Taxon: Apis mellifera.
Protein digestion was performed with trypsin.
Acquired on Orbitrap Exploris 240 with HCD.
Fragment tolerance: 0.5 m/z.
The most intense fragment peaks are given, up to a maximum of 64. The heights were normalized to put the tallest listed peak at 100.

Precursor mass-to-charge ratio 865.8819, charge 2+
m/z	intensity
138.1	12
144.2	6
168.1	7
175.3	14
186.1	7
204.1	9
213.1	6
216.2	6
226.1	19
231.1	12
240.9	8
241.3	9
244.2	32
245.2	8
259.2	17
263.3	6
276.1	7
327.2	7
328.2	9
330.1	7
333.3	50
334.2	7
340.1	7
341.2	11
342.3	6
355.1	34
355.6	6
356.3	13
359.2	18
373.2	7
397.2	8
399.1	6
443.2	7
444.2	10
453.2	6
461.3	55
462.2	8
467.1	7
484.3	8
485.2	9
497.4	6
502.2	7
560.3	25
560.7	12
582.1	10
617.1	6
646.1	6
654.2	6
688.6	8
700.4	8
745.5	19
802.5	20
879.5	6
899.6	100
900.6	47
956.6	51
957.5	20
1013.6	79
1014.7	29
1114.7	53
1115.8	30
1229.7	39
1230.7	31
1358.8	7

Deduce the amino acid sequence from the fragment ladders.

The precursor appears at m/z 865.8819 with charge 2+; its neutral mass is 1729.749 Da.

Starting from water plus a proton (19.018), the y series reads from the C-terminus:
y1 175.3: +156.3 = R
y2 276.1: +100.8 = T
y3 333.3: +57.2 = G
y4 461.3: +128.0 = K/Q
y5 560.3: +99.0 = V
y6 688.6: +128.3 = K/Q
y7 745.5: +56.9 = G
y8 802.5: +57.0 = G
y9 899.6: +97.1 = P
y10 956.6: +57.0 = G
y11 1013.6: +57.0 = G
y12 1114.7: +101.1 = T
y13 1229.7: +115.0 = D
y14 1358.8: +129.1 = E
Taking the last y ion from MH+ leaves 372.0 = tentatively W + W

Start at 1.007 (a proton) and follow the b series from the N-terminus:
b2 259.2: +258.2 = tentatively E + E
b3 373.2: +114.0 = N
b4 502.2: +129.0 = E

Sequence with mass gaps: <258.2>NEDTGGPGG(K/Q)V(K/Q)GTR.

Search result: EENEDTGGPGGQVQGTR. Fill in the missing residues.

EE accounts for the 258.2 gap (calc. 258.085).
The whole peptide comes to 1729.750 Da, against 1729.749 measured.

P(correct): 99%
Peak labels: 175.3: y1 | 231.1: a2 | 241.3: b2-H2O | 259.2: b2 | 276.1: y2 | 333.3: y3 | 355.1: b3-H2O | 373.2: b3 | 444.2: y4-NH3 | 461.3: y4 | 462.2: y4+i | 484.3: b4-H2O | 485.2: b4-NH3 | 502.2: b4 | 560.3: y5 | 688.6: y6 | 700.4: b6-H2O | 745.5: y7 | 802.5: y8 | 899.6: y9 | 900.6: y9+i | 956.6: y10 | 957.5: y10+i | 1013.6: y11 | 1014.7: y11+i | 1114.7: y12 | 1115.8: y12+i | 1229.7: y13 | 1230.7: y13+i | 1358.8: y14